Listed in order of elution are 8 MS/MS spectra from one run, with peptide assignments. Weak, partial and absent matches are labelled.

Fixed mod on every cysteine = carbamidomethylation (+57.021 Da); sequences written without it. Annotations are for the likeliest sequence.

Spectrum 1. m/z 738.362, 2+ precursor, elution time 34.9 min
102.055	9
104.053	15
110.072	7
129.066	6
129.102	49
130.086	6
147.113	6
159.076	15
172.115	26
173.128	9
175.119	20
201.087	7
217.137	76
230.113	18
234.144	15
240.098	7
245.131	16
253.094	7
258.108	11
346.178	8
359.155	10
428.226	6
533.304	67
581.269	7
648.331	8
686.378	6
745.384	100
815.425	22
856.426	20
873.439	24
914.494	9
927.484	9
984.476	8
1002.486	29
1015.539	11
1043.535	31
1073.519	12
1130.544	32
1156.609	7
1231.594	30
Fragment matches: none
Best hit: unassigned
Measured neutral mass: 1474.709 Da

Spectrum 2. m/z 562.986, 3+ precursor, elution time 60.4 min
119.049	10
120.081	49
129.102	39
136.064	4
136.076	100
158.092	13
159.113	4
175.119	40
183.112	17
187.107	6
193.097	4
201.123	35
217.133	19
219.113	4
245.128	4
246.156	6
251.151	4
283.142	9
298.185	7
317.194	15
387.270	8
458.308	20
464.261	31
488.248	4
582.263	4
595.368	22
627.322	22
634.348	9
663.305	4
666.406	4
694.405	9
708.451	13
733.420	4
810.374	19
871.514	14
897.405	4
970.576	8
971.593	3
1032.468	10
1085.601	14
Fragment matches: {"175.12": "y1 +R", "387.27": "y3 +LV", "458.31": "y4 +A", "595.37": "y5 +H", "298.19": "y5^2", "708.45": "y6 +I", "871.51": "y7 +Y", "970.58": "y8 +V", "1085.60": "y9 +D", "158.09": "y1-NH3", "201.12": "a2", "217.13": "internal PF-CO", "245.13": "internal PF", "251.15": "internal IH", "488.25": "internal PFKD", "120.08": "imm F", "136.08": "imm Y"}
Best hit: EVPFKDVYIHALVR picked at isotope +1
Chance of being right: 99%
Close rivals: nothing close
Elemental formula: C80H124N20O20 | Matched intensity: 61% | Measured neutral mass: 1685.936 Da (M+1 peak) | Order not fixed by the main ion series: E1-K5, L12-V13

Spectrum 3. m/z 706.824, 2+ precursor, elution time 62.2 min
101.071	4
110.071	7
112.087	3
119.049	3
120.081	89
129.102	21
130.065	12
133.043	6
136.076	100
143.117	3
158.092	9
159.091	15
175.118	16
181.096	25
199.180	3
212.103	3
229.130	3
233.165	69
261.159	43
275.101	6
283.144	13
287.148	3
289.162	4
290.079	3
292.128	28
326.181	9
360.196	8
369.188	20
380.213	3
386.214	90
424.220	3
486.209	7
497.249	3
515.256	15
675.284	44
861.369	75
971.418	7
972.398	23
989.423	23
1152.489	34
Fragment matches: {"175.12": "y1 +R", "289.16": "y3 +GG", "386.21": "y4 +P", "515.26": "y5 +E", "675.28": "y6 +C", "861.37": "y7 +W", "989.42": "y8 +Q", "1152.49": "y9 +Y", "261.16": "b2 +LF", "424.22": "b3 +Y", "158.09": "y1-NH3", "369.19": "y4-NH3", "497.25": "y5-H2O", "971.42": "y8-H2O", "972.40": "y8-NH3", "486.21": "y8-H2O^2", "233.17": "a2", "212.10": "internal PGG", "290.08": "internal CE", "292.13": "internal YQ", "101.07": "imm Q", "112.09": "imm R-NH3", "120.08": "imm F", "133.04": "imm C(cam)", "136.08": "imm Y", "159.09": "imm W"}
Best hit: LFYQWCEPGGR
Chance of being right: 99%
Close rivals: nothing close
Elemental formula: C65H89N17O17S | Matched intensity: 86% | Measured neutral mass: 1411.633 Da | Specificity: one end was not made by the enzyme | Order not fixed by the main ion series: L1-F2

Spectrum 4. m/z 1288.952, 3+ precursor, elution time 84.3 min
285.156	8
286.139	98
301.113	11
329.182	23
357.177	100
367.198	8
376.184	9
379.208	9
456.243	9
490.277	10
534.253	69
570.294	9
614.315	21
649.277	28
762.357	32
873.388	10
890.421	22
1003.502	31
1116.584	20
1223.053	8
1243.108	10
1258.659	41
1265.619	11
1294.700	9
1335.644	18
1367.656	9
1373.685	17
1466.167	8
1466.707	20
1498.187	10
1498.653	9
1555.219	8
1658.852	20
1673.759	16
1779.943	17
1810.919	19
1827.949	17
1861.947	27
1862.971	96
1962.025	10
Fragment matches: {"376.18": "y3 +DNK", "534.25": "y5 +GT", "649.28": "y6 +D", "762.36": "y7 +L", "890.42": "y8 +Q", "1003.50": "y9 +L", "1116.58": "y10 +L", "1258.66": "y12 +AA", "1373.69": "y13 +D", "1827.95": "y17", "286.14": "b3 +AVD", "357.18": "b4 +A", "456.24": "b5 +V", "873.39": "y8-NH3", "1810.92": "y17-NH3", "329.18": "a4"}
Best hit: AVDAVN[+0.9840]GEIFDALSGMDAEEQRGIDAALLQLDGTDNK picked at isotope +2
Chance of being right: 70%
Close rivals: AVDAVNGEIFDALSGMDAEEQRGIDAALLQLDGTDNK picked at isotope +3 (confidence 15%)
Either deamidation, or the instrument picked a heavier isotope.
Measured neutral mass: 3863.834 Da (M+2 peak)

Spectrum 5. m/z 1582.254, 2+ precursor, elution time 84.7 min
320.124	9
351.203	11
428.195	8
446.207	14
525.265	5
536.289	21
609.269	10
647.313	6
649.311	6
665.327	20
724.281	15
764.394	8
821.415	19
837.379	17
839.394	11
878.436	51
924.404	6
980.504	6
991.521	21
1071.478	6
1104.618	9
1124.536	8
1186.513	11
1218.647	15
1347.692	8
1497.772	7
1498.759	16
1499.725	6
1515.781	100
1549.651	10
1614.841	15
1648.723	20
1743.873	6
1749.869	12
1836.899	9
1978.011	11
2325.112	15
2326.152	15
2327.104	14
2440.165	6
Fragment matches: {"351.20": "y3 +GFK", "536.29": "y5 +GQ", "665.33": "y6 +E", "764.39": "y7 +V", "821.42": "y8 +G", "878.44": "y9 +G", "991.52": "y10 +L", "1104.62": "y11 +L", "1978.01": "y19", "2327.10": "y22 +SFD", "2440.17": "y23 +I", "609.27": "b5", "837.38": "b7 +DI", "924.40": "b8 +S", "1071.48": "b9 +F", "1186.51": "b10 +D", "647.31": "y6-H2O", "980.50": "y19-H2O^2"}
Best hit: GM[+15.9949]KEFDISFDNFEVPAD[+14.0157]SLLGGVEGQGFK
Chance of being right: 50%
Close rivals: GM[+15.9949]KEFDISFDNFE[+14.0157]VPADSLLGGVEGQGFK (confidence 35%)
The site of the modification is ambiguous.
Measured neutral mass: 3162.493 Da

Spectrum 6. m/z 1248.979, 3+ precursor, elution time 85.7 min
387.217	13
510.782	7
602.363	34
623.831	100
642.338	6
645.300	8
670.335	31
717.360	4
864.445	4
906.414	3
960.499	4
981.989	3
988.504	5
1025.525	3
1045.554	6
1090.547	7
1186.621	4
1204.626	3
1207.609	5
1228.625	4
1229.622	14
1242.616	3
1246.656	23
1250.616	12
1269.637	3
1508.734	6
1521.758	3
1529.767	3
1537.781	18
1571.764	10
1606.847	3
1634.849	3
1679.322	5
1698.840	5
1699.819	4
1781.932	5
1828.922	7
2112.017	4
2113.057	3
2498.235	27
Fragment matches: {"602.36": "y6", "510.78": "y9^2 +RFD", "1246.66": "y11 +PE", "623.83": "y11^2", "1508.73": "y13 +FD", "981.99": "y17^2", "1537.78": "y28^2", "1679.32": "y31^2 +PGE", "387.22": "b3 +VMR", "670.34": "b6 +PGE", "864.45": "b8 +PP", "1207.61": "b11 +TIE", "1521.76": "b15", "1634.85": "b16 +L", "1781.93": "b17 +F", "988.50": "b19^2 +HG", "2498.24": "b23", "1571.76": "b28^2", "1228.63": "y11-H2O", "1229.62": "y11-NH3", "717.36": "b14-NH3^2", "1698.84": "b31-NH3^2", "642.34": "a6", "1606.85": "a16", "1242.62": "prec-H2O^3", "645.30": "internal PERFD"}
Best hit: VMRPGEPPTIEAATALFHGLFFDPERFDLSAVGR picked at isotope +1
Chance of being right: 90%
Close rivals: nothing close
Elemental formula: C171H259N45O48S | Matched intensity: 84% | Measured neutral mass: 3743.915 Da (M+1 peak) | Order not fixed by the main ion series: V1-R3, P4-E6, T9-E11, A12-A15, H18-G19, L20-F21, F22-D23, P24-E25, R26-D28, L29-R34

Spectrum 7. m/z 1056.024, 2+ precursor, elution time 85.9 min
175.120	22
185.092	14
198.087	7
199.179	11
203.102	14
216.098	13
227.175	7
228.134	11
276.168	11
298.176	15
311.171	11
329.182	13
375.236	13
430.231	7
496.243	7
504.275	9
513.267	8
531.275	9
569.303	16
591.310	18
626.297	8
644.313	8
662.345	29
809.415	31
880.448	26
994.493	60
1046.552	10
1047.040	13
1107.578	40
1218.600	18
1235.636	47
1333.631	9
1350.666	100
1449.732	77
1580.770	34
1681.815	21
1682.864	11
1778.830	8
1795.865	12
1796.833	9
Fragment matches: {"175.12": "y1 +R", "276.17": "y2 +T", "375.24": "y3 +V", "504.28": "y4 +E", "591.31": "y5 +S", "662.35": "y6 +A", "809.42": "y7 +F", "880.45": "y8 +A", "994.49": "y9 +N", "1107.58": "y10 +L", "1235.64": "y11 +Q", "1350.67": "y12 +D", "1580.77": "y14 +MV", "1681.82": "y15 +T", "216.10": "b2 +NT", "329.18": "b3 +I", "430.23": "b4 +T", "531.28": "b5 +T", "1218.60": "y11-NH3", "1333.63": "y12-NH3", "198.09": "b2-H2O", "311.17": "b3-H2O", "513.27": "b5-H2O", "644.31": "b6-H2O", "185.09": "internal TT-H2O", "203.10": "internal TT", "228.13": "internal LN"}
Best hit: NTITTMVDQLNAFASEVTR
Chance of being right: 75%
Close rivals: nothing close
Measured neutral mass: 2110.033 Da

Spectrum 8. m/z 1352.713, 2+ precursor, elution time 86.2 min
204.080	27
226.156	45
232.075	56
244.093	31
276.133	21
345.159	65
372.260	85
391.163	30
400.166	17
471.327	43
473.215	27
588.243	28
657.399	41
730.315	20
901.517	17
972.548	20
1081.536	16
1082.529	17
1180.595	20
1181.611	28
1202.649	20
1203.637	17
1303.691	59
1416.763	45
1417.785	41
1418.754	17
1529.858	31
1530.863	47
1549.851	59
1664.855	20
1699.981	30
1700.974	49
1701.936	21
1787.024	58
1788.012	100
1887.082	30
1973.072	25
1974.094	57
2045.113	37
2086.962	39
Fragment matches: {"372.26": "y3 +PKK", "471.33": "y4 +V", "657.40": "y6 +AD", "901.52": "y8 +MI", "972.55": "y9 +A", "1202.65": "y11 +TE", "1303.69": "y12 +T", "1416.76": "y13 +I", "1529.86": "y14 +L", "1699.98": "y16 +GL", "1787.02": "y17 +S", "1973.07": "y19 +SV", "232.08": "b2 +CA", "345.16": "b3 +L", "473.22": "b4 +Q", "588.24": "b5 +D", "730.32": "b7 +AA", "204.08": "a2", "226.16": "internal PK", "244.09": "internal QD", "1530.86": "y14 iso1", "1700.97": "y16 iso1", "1788.01": "y17 iso1"}
Best hit: CALQDAASVSGLLITTEAMIADVPKK picked at isotope +2
Chance of being right: 99%
Close rivals: nothing close
Elemental formula: C116H200N30O39S2 | Matched intensity: 67% | Measured neutral mass: 2703.411 Da (M+2 peak) | Order not fixed by the main ion series: C1-A2, S8-V9, G11-L12, T16-E17, M19-I20, A21-D22, P24-K26

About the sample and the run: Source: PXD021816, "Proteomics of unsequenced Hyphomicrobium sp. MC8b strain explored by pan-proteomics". Organism of origin: Hyphomicrobium sp. MC8b. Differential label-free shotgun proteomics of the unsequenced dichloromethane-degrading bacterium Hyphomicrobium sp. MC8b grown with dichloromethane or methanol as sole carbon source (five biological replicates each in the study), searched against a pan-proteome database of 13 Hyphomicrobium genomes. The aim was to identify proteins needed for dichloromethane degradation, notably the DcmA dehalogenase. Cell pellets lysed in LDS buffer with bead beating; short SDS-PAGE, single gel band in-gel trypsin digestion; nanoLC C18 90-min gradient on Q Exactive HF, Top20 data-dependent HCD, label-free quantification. Conditions of this sample: strain: MC8b; material: cells; medium: mineral minimal medium; time: exponential phase; genome: PRJEB40967. Cleavage enzyme: trypsin. Note that the instrument was Q Exactive HF.